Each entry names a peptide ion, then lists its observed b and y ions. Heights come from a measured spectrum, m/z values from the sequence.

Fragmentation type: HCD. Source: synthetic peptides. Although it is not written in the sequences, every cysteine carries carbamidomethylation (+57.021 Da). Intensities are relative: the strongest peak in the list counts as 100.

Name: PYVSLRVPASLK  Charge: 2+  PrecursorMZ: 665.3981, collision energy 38
147.1128	83 [y1]
260.1969	19 [y2]
261.1234	100 [b2]
347.2289	14 [y3]
360.1918	14 [b3]
408.2423	7 [b7^2+]
418.2660	3 [y4]
442.2898	3 [y8^2+]
447.2238	7 [b4]
492.2873	4 [b9^2+]
515.3188	26 [y5]
535.8033	4 [b10^2+]
614.3872	7 [y6]
616.8717	3 [y11^2+]
716.4090	25 [b6]
770.4883	8 [y7]
815.4774	10 [b7]
883.5724	9 [y8]
912.5302	7 [b8]
970.6044	47 [y9]
983.5673	9 [b9]
1069.6729	53 [y10]
1183.6833	7 [b11]
1232.7361	30 [y11]

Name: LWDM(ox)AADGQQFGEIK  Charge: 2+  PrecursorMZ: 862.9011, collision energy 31
147.1128	25 [y1]
260.1969	39 [y2]
300.1707	60 [b2]
389.2395	9 [y3]
415.1976	61 [b3]
446.2609	44 [y4]
562.2330	10 [b4]
593.3293	41 [y5]
633.2701	9 [b5]
721.3879	26 [y6]
806.3590	8 [y14^2+]
849.4465	11 [y7]
906.4680	74 [y8]
1021.4949	85 [y9]
1092.5320	100 [y10]
1132.4728	7 [b10]
1163.5691	79 [y11]
1310.6045	21 [y12]
1425.6315	60 [y13]

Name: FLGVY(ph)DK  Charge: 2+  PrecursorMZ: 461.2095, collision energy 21
261.1598	30 [b2]
318.1812	3 [b3]
387.6753	4 [y6^2+]
417.2496	1 [b4]
505.1694	7 [y3]
604.2378	3 [y4]
661.2593	100 [y5]
774.3433	9 [y6]

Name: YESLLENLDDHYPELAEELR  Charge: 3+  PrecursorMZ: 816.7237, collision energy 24
175.1190	2 [y1]
288.2030	5 [y2]
293.1132	61 [b2]
380.1452	21 [b3]
417.2456	2 [y3]
478.7560	6 [y8^2+]
493.2293	6 [b4]
546.2882	3 [y4]
560.2877	2 [y9^2+]
606.3134	6 [b5]
617.3253	5 [y5]
628.8171	3 [y10^2+]
665.3015	2 [b11^2+]
686.3306	4 [y11^2+]
730.4094	3 [y6]
735.3560	3 [b6]
743.8441	9 [y12^2+]
746.8332	2 [b12^2+]
800.3861	7 [y13^2+]
849.3989	1 [b7]
857.4076	24 [y14^2+]
859.8809	2 [b14^2+]
921.9288	48 [y15^2+]
956.5048	27 [y8]
978.4709	55 [y16^2+]
1035.0129	17 [y17^2+]
1078.5289	100 [y18^2+]
1119.5681	4 [y9]
1143.0503	9 [y19^2+]
1256.6270	1 [y10]
1371.6539	1 [y11]
1492.6591	1 [b12]

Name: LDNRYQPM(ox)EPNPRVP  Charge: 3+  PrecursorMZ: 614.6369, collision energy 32
116.0706	8 [y1]
215.1390	2 [y2]
229.1183	4 [b2]
234.6501	1 [y4^2+]
340.1979	17 [y6^2+]
371.2401	2 [y3]
395.6957	10 [b6^2+]
444.2221	10 [b7^2+]
468.2929	34 [y4]
499.2623	6 [b4]
517.7398	11 [b8^2+]
526.7633	25 [y9^2+]
582.2611	3 [b9^2+]
582.3358	11 [y5]
662.3256	9 [b5]
679.3886	100 [y6]
790.3842	69 [b6]
807.3963	9 [y13^2+]
808.4312	20 [y7]
814.3859	5 [b13^2+]
863.9201	2 [b14^2+]
864.9097	8 [y14^2+]
955.4666	5 [y8]
1034.4724	4 [b8]
1052.5193	9 [y9]
1163.5150	6 [b9]

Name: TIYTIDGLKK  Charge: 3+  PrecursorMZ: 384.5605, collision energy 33
147.1128	53 [y1]
215.1390	54 [b2]
223.1603	9 [y4^2+]
275.2078	68 [y2]
337.2158	5 [y6^2+]
387.7396	8 [y7^2+]
388.2918	5 [y3]
445.3133	71 [y4]
469.2713	10 [y8^2+]
560.3402	100 [y5]
673.4243	100 [y6]
774.4720	86 [y7]
937.5353	6 [y8]

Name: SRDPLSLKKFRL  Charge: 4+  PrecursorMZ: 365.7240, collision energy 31
180.0873	8 [b3^2+]
228.6137	2 [b4^2+]
244.1404	10 [b2]
282.1868	1 [y4^2+]
288.2030	3 [y2]
297.8640	1 [y7^3+]
346.2343	33 [y5^2+]
359.1674	100 [b3]
367.9096	4 [y9^3+]
402.7763	12 [y6^2+]
435.2714	27 [y3]
446.2924	92 [y7^2+]
456.2201	70 [b4]
502.8344	10 [y8^2+]
551.3608	2 [y9^2+]
563.3664	48 [y4]
569.3042	3 [b5]
691.4614	29 [y5]
804.5454	2 [y6]
891.5775	1 [y7]

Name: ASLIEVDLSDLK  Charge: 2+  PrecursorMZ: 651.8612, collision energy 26
147.1128	3 [y1]
159.0764	5 [b2]
260.1969	7 [y2]
272.1605	21 [b3]
375.2238	5 [y3]
385.2445	16 [b4]
462.2558	9 [y4]
514.2871	7 [b5]
516.2846	7 [y9^2+]
572.8266	7 [y10^2+]
575.3399	9 [y5]
613.3555	3 [b6]
690.3668	27 [y6]
728.3825	2 [b7]
789.4352	43 [y7]
918.4778	100 [y8]
1031.5619	43 [y9]
1144.6460	5 [y10]

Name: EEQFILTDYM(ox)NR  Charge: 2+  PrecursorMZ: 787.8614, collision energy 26
259.0925	4 [b2]
289.1619	3 [y2]
387.1510	25 [b3]
436.1973	4 [y3]
534.2195	25 [b4]
599.2606	13 [y4]
647.3035	17 [b5]
658.8188	3 [y10^2+]
714.2875	20 [y5]
760.3876	6 [b6]
815.3352	63 [y6]
928.4193	100 [y7]
1041.5034	35 [y8]
1188.5718	19 [y9]
1316.6304	3 [y10]

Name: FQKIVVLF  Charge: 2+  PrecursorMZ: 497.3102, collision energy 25
166.0863	96 [y1]
276.1343	18 [b2]
279.1703	59 [y2]
308.6945	2 [b5^2+]
358.2287	13 [b6^2+]
378.2387	3 [y3]
404.2292	4 [b3]
414.7707	15 [b7^2+]
477.3072	1 [y4]
517.3133	10 [b4]
616.3817	29 [b5]
715.4501	100 [b6]
718.4861	25 [y6]
828.5342	60 [b7]
846.5447	6 [y7]

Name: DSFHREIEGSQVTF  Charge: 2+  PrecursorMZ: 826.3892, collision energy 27
166.0863	8 [y1]
267.1339	21 [y2]
366.2024	3 [y3]
507.7356	6 [b8^2+]
536.2463	4 [b9^2+]
579.7623	9 [b10^2+]
643.2947	4 [b5]
643.7916	100 [b11^2+]
693.3259	67 [b12^2+]
743.8497	37 [b13^2+]
768.8757	4 [y13^2+]
885.4213	12 [b7]
1014.4639	15 [b8]
1071.4854	4 [b9]
1158.5175	6 [b10]
1165.5848	4 [y10]
1286.5760	12 [b11]
1385.6444	9 [b12]

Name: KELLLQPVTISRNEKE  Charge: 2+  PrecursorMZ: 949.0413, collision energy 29
258.1448	15 [b2]
276.1554	5 [y2]
371.2289	30 [b3]
484.3130	30 [b4]
597.3970	35 [b5]
725.4556	40 [b6]
762.3741	10 [y6]
875.4581	10 [y7]
976.5058	10 [y8]
1172.6270	100 [y10]
1300.6855	20 [y11]
1413.7697	10 [y12]

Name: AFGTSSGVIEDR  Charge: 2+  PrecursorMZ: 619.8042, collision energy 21
175.1190	4 [y1]
219.1128	49 [b2]
276.1343	16 [b3]
290.1459	9 [y2]
377.1819	28 [b4]
419.1885	22 [y3]
431.7169	3 [y8^2+]
464.2140	9 [b5]
482.2407	5 [y9^2+]
510.7515	25 [y10^2+]
532.2725	37 [y4]
551.2460	7 [b6]
584.2856	27 [y11^2+]
608.2675	3 [b7]
631.3409	10 [y5]
688.3624	41 [y6]
707.3359	11 [b8]
775.3945	44 [y7]
820.4199	6 [b9]
862.4265	67 [y8]
949.4625	2 [b10]
963.4742	18 [y9]
1020.4956	100 [y10]
1064.4895	2 [b11]

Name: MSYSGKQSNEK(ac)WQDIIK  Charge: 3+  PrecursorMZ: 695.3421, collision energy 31
147.1128	37 [y1]
219.0798	53 [b2]
260.1969	39 [y2]
373.2809	19 [y3]
382.1431	5 [b3]
486.7793	6 [y7^2+]
488.3079	26 [y4]
616.3665	38 [y5]
779.9149	19 [y12^2+]
782.3502	7 [b7]
802.4457	90 [y6]
808.4255	45 [y13^2+]
851.9416	81 [y14^2+]
869.3822	4 [b8]
933.4733	88 [y15^2+]
972.5513	37 [y7]
976.9893	100 [y16^2+]
1101.5939	24 [y8]
1112.4677	12 [b10]
1215.6368	15 [y9]
1302.6688	42 [y10]
1430.7274	16 [y11]